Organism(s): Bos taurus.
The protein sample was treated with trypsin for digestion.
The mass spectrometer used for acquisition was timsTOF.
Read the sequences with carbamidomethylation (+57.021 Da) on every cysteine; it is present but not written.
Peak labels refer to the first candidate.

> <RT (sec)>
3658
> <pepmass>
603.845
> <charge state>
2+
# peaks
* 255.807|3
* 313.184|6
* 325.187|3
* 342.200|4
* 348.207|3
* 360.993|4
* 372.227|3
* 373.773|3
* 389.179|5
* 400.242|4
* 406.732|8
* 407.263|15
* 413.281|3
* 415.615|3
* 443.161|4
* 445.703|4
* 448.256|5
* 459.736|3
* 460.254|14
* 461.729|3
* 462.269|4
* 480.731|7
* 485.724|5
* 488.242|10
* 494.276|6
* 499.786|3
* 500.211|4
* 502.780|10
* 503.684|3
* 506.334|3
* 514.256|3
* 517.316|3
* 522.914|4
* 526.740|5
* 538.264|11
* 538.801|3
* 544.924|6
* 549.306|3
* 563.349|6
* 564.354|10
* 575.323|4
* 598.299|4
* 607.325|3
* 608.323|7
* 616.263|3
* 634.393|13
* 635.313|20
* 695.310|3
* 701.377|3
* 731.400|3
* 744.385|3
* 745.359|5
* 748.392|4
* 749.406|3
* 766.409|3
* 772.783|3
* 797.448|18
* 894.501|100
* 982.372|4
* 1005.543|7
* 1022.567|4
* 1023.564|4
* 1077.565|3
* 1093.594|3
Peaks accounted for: b3 at 313.184, int(QPY) at 389.179, y3 at 407.263, y4 at 506.334, y5 at 563.349, y6 at 634.393, int(PYAGVF) at 635.313, y7 at 797.448, y8 at 894.501, y9-NH3 at 1005.543, y9 at 1022.567, y9 M+1 at 1023.564, y10 at 1093.594
Proposed sequence: LAQPYAGVFLK [secure]
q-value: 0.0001
From protein: Lon protease homolog, mitochondrial (LONP1, Q59HJ6)
Residues: 160-170
Measured neutral mass: 1205.675 Da